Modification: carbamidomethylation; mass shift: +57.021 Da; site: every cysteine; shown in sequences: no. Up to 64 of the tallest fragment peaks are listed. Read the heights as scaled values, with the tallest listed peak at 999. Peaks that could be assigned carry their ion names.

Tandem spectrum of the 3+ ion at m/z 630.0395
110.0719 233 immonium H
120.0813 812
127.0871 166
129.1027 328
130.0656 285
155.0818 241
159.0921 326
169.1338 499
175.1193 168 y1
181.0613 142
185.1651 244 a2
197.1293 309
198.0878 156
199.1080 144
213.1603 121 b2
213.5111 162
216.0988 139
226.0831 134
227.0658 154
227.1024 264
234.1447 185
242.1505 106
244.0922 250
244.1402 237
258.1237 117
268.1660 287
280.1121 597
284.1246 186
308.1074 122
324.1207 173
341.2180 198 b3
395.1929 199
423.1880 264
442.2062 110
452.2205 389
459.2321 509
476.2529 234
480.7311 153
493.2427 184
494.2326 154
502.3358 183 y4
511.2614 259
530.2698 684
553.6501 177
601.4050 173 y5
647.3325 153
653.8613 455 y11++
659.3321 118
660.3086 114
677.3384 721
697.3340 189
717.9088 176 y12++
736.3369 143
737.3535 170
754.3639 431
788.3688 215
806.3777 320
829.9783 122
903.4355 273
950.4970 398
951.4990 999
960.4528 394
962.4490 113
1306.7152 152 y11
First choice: VLQLKPINDEHVTIIR - probable, 90%
Modified residues: none | Molecular formula: C85H146N24O24 | Theoretical neutral mass: 1887.0942 Da | Error: +1.3 ppm | Share of listed intensity explained: 13% | Bond coverage: 7 of 15 | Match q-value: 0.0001 | Organism: Danio rerio | Measured neutral mass: 1887.097 Da | Order not fixed by the main ion series: V1-L2, P6-H11, T13-I15

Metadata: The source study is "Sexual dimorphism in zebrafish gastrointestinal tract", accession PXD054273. The sample derives from Danio rerio. Recorded for this sample: material: gastrointestinal tract. The proteins were cleaved with trypsin. The instrument in this experiment was Q Exactive HF; ions were fragmented by HCD.